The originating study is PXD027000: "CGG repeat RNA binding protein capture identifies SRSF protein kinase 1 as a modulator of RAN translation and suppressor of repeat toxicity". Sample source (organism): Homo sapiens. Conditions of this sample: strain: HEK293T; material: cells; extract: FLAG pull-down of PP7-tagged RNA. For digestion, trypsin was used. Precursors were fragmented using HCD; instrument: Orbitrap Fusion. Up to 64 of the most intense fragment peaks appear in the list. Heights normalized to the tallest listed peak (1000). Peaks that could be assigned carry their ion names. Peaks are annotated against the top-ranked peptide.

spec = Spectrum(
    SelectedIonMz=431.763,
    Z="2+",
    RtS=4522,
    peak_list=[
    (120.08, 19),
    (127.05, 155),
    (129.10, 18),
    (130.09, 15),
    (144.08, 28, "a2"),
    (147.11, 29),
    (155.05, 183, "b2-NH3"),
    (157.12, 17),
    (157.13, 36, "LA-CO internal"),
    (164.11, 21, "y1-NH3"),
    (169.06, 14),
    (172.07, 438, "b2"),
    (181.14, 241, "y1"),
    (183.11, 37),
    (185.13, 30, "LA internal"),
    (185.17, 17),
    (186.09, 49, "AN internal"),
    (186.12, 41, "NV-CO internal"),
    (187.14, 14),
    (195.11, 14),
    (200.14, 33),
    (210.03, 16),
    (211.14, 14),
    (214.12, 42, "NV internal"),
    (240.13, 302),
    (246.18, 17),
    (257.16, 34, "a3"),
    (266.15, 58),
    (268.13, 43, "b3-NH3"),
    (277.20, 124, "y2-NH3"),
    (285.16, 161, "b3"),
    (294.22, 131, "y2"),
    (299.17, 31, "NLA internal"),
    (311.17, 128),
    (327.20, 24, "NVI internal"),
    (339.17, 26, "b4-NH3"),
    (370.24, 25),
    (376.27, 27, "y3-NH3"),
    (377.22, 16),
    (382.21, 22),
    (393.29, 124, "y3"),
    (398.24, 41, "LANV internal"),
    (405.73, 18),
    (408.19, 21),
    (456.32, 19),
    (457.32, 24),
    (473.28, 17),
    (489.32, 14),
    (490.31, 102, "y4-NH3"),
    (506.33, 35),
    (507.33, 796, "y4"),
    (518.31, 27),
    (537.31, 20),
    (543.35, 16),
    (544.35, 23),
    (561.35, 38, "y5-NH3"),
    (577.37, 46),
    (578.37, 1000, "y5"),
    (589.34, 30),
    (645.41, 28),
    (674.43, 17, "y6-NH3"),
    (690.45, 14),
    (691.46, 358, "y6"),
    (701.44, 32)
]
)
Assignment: GNLANVIR[+6.0201] (secure, 99%)
Chemical formula: C30[13C]6H65N13O11
Backbone bonds with an ion: 6 of 7
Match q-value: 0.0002
Measured neutral mass: 861.511 Da
Residues the ladder does not order: G1-N2